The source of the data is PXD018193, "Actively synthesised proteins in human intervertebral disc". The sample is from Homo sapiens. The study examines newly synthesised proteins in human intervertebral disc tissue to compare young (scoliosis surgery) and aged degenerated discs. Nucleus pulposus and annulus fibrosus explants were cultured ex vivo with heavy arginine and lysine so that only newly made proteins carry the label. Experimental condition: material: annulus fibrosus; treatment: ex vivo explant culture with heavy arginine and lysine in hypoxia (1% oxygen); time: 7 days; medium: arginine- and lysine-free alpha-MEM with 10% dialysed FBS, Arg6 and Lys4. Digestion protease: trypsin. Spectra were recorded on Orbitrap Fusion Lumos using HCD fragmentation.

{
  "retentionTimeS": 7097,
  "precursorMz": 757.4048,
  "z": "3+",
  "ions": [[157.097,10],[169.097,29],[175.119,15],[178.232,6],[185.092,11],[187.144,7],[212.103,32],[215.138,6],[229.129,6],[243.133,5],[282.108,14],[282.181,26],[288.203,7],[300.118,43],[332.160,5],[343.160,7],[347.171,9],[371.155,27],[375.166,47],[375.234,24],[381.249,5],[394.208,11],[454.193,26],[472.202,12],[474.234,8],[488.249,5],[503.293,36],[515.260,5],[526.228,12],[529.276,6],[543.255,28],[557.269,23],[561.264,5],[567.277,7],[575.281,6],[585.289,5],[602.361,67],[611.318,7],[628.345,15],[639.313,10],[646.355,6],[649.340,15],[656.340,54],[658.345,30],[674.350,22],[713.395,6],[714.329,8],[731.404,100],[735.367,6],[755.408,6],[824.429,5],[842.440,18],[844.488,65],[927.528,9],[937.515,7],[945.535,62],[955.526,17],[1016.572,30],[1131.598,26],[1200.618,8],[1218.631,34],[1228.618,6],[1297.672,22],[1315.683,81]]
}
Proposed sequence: VSLPNYPAIPSDATLEVQSLR - 99%
Calculated mass: 2269.1954 Da; Precursor mass error: -1.3 ppm; Protein: Aggrecan core protein (ACAN, P16112); Position in protein: 104-124; Order not shown by the fragments: V1-Y6, P7-A8
Marked peaks:
m/z 175.119: y1
m/z 288.203: y2
m/z 375.234: y3
m/z 503.293: y4
m/z 602.361: y5
m/z 731.404: y6
m/z 844.488: y7
m/z 945.535: y8
m/z 1016.572: y9
m/z 1131.598: y10
m/z 1218.631: y11
m/z 1315.683: y12
m/z 658.345: y12++
m/z 674.350: b6
m/z 842.440: b8
m/z 955.526: b9
m/z 713.395: y6-H2O
m/z 927.528: y8-H2O
m/z 1200.618: y11-H2O
m/z 1297.672: y12-H2O
m/z 649.340: y12-H2O++
m/z 169.097: b2-H2O
m/z 282.181: b3-H2O
m/z 656.340: b6-H2O
m/z 824.429: b8-H2O
m/z 937.515: b9-H2O
m/z 646.355: a6
m/z 157.097: int. PS-CO
m/z 185.092: int. PS
m/z 187.144: int. TL-CO
m/z 212.103: int. PN
m/z 215.138: int. TL
m/z 243.133: int. LE
m/z 282.108: int. PSD-H2O
m/z 300.118: int. PSD
m/z 332.160: int. YPA
m/z 371.155: int. PSDA
m/z 375.166: int. PNY
m/z 472.202: int. PSDAT
m/z 488.249: int. LPNY
m/z 543.255: int. PNYPA
m/z 585.289: int. PSDATL